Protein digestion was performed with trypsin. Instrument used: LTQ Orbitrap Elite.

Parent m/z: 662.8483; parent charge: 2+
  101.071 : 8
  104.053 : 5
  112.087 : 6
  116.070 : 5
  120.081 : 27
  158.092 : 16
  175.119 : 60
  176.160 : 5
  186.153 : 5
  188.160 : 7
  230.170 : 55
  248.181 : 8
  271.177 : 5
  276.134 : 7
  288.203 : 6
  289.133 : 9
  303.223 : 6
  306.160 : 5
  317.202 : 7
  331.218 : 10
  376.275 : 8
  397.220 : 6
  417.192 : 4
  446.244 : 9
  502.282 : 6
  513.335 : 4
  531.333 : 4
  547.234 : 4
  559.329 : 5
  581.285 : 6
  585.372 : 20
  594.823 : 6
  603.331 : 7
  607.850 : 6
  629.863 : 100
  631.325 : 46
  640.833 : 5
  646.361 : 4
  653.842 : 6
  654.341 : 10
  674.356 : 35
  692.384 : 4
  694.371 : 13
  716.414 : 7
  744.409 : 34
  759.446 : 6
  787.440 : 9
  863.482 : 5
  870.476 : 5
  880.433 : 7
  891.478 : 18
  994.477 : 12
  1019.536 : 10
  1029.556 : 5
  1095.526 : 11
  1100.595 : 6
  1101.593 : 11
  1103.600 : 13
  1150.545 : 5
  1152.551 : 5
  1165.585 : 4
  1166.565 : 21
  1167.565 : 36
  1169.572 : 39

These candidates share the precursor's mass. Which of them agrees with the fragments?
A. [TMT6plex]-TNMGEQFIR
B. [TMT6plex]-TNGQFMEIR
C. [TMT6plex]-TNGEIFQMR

Choice C, [TMT6plex]-TNGEIFQMR. Matched fragment ions of the b and y series: 6 for A, 6 for B and 12 for C.

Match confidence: 99%
Labelled peaks: 175.119 is y_1, 306.160 is y_2, 581.285 is y_4, 694.371 is y_5, 880.433 is y_7, 994.477 is y_8, 331.218 is b_1, 502.282 is b_3, 631.325 is b_4, 744.409 is b_5, 891.478 is b_6, 1019.536 is b_7, 158.092 is y_1-NH3, 289.133 is y_2-NH3, 417.192 is y_3-NH3, 303.223 is a_1, 603.331 is a_4, 716.414 is a_5, 863.482 is a_6, 653.842 is parent-H2O^2, 654.341 is parent-NH3^2, 101.071 is immonium Q, 104.053 is immonium M, 112.087 is immonium R-NH3, 120.081 is immonium F, 230.170 is intact tag